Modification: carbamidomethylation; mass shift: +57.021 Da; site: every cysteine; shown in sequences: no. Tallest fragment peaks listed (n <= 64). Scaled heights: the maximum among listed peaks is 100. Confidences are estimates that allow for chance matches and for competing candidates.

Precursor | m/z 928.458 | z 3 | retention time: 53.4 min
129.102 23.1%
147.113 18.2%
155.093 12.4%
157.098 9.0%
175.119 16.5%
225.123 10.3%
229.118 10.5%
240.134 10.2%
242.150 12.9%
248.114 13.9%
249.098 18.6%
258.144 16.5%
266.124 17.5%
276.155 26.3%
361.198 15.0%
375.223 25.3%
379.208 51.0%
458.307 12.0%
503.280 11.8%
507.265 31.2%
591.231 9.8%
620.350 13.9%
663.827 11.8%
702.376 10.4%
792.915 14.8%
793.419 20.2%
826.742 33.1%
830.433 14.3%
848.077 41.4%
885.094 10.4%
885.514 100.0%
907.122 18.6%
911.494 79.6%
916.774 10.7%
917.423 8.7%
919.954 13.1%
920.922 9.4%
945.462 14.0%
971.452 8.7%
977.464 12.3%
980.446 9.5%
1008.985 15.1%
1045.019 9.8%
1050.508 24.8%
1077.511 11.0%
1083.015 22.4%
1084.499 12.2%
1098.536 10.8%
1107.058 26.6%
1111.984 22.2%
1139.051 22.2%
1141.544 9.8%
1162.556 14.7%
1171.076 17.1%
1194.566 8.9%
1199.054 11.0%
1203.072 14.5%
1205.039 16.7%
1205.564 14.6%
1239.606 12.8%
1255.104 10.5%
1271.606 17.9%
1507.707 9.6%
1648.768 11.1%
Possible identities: {"LQHQLM[Oxidation]STEDALRDALDQAQQVEK": "99%"}
PTMs: oxidation on M6 | Calculated mass: 2782.3556 Da | Cleavages seen: 14 of 23 | Organism: Homo sapiens | Order not shown by the fragments: L1-Q2, S7-E9, A11-L16, A19-Q20
Explained peaks:
129.102 23.1% = y1-H2O
147.113 18.2% = y1
155.093 12.4% = none
157.098 9.0% = none
175.119 16.5% = none
225.123 10.3% = b2-NH3
229.118 10.5% = none
240.134 10.2% = none
242.150 12.9% = b2
248.114 13.9% = none
249.098 18.6% = none
258.144 16.5% = y2-H2O
266.124 17.5% = none
276.155 26.3% = y2
361.198 15.0% = b3-H2O
375.223 25.3% = y3
379.208 51.0% = b3
458.307 12.0% = none
503.280 11.8% = y4
507.265 31.2% = b4
591.231 9.8% = none
620.350 13.9% = b5
663.827 11.8% = none
702.376 10.4% = y6
792.915 14.8% = y14++
793.419 20.2% = y14++ M+1
826.742 33.1% = none
830.433 14.3% = y7
848.077 41.4% = y22+++
885.094 10.4% = none
885.514 100.0% = none
907.122 18.6% = precursor-CH4SO+++
911.494 79.6% = none
916.774 10.7% = none
917.423 8.7% = none
919.954 13.1% = b16++
920.922 9.4% = none
945.462 14.0% = y8
971.452 8.7% = none
977.464 12.3% = b17++
980.446 9.5% = none
1008.985 15.1% = y18++
1045.019 9.8% = none
1050.508 24.8% = none
1077.511 11.0% = none
1083.015 22.4% = none
1084.499 12.2% = b9
1098.536 10.8% = none
1107.058 26.6% = y20-CH4SO++
1111.984 22.2% = none
1139.051 22.2% = y20++
1141.544 9.8% = none
1162.556 14.7% = none
1171.076 17.1% = y21-CH4SO++
1194.566 8.9% = y21-NH3++
1199.054 11.0% = none
1203.072 14.5% = y21++
1205.039 16.7% = none
1205.564 14.6% = none
1239.606 12.8% = y22-CH4SO++
1255.104 10.5% = none
1271.606 17.9% = y22++
1507.707 9.6% = none
1648.768 11.1% = none

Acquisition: Taxon: Homo sapiens. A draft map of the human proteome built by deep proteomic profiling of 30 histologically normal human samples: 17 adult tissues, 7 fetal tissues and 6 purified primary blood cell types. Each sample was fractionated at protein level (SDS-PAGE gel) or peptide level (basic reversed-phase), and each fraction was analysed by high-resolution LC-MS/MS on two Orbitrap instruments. Sample conditions: clinical group: histologically normal; time: fetal; material: testis; extract: basic reversed-phase peptide fractionation; method: basic reversed-phase fractionation, LTQ Orbitrap Elite; fraction: 07. Protease used: trypsin. Frag. method: HCD.